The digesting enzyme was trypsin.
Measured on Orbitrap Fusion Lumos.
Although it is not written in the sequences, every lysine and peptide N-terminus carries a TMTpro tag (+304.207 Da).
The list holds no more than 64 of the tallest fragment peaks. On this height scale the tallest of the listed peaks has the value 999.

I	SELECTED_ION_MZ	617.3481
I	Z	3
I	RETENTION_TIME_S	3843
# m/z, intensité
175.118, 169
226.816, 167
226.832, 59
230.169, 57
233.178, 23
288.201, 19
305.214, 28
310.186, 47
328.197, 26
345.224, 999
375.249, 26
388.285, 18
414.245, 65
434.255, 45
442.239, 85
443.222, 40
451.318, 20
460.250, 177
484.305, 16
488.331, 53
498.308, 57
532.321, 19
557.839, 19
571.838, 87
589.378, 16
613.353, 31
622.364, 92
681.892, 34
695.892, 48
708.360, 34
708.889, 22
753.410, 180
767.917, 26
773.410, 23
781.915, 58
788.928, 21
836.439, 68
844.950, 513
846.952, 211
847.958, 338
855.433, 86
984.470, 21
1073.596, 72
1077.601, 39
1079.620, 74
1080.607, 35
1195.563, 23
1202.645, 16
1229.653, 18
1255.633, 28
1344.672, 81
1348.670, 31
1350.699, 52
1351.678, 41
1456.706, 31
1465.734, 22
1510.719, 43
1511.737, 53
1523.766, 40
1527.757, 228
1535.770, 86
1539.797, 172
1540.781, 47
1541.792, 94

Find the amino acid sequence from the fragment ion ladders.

The precursor, m/z 617.3481 with charge state 3+, has neutral mass 1849.022 Da.

y ions, from the C-terminus, starting at water plus a proton (19.018):
y1 175.118: +156.100 = R
y2 288.201: +113.083 = L/I
y3 345.224: +57.023 = G
y4 460.250: +115.026 = possibly D
y6 708.360: +248.110 = a gap consistent with F + T
y7 855.433: +147.073 = F
y8 984.470: +129.037 = E
End of the y ladder to MH+: 865.56 = a gap consistent with E + K(+304.21), after taking off the terminal +304.21

From these steps alone: {865.56}EF{248.110}{115.026}GLR. L stands for leucine or isoleucine, which have the same mass.

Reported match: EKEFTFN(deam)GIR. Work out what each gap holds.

Gap 865.56 -> (tmtpro)-EK(tmtpro) (865.552)
Gap 248.110 -> TF (248.116)
Gap 115.026 -> N(deam) (115.027)
Its calculated mass is 1849.023 Da, and the precursor gives 1849.022.

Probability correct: 0.99
Peak annotations:
y(3)	345.224
b(7)++	753.410
y(4)	460.250
y(1)	175.118
b(5)++	622.364
b(4)++	571.838
y(7)	855.433
y(4)-H2O	442.239
b(8)++	781.915
b(3)++	498.308
b(6)++	695.892
b(1)	434.255
y(4)-NH3	443.222
y(6)	708.360
b(5)-H2O++	613.353
intact tag	305.214
y(3)-NH3	328.197
b(8)-NH3++	773.410
y(9)++	708.889
y(8)	984.470
y(2)	288.201